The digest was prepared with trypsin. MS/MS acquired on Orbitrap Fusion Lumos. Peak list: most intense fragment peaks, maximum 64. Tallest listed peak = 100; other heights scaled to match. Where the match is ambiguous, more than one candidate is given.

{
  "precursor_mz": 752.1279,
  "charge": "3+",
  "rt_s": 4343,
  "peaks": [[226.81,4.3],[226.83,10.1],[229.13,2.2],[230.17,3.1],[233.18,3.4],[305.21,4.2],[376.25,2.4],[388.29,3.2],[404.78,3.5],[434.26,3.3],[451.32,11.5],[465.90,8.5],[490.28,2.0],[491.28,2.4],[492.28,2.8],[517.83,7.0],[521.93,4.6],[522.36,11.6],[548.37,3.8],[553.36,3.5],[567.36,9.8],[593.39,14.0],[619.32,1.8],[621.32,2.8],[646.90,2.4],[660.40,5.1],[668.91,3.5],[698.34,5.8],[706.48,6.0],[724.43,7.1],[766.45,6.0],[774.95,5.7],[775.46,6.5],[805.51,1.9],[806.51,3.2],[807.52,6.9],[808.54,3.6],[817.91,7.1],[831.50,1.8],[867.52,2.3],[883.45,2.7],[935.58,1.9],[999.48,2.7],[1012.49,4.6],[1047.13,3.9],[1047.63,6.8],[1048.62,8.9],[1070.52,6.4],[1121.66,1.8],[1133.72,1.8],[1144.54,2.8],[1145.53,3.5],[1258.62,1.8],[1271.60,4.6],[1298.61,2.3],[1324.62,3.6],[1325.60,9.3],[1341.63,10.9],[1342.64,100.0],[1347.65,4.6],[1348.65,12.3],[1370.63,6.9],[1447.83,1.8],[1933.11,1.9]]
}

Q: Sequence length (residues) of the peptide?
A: 12 residues.

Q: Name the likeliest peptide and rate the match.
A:
1. (tmtpro)-AK(tmtpro)PEVWQTLAAK(tmtpro) (prob. 99%)

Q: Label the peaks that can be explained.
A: 451.32 [y1]; 522.36 [y2]; 593.39 [y3]; 706.48 [y4]; 807.52 [y5]; 935.58 [y6]; 1121.66 [y7]; 376.25 [b1]; 404.78 [b2++]; 517.83 [b4++]; 1133.72 [b5]; 567.36 [b5++]; 660.40 [b6++]; 724.43 [b7++]; 774.95 [b8++]; 831.50 [b9++]; 305.21 [cleaved tag]; 775.46 [b8++ M+1]

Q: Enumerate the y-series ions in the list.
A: y1, y2, y3, y4, y5, y6 and y7.

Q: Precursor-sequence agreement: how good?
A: theoretical_mz=752.1295; error=-2.1 ppm.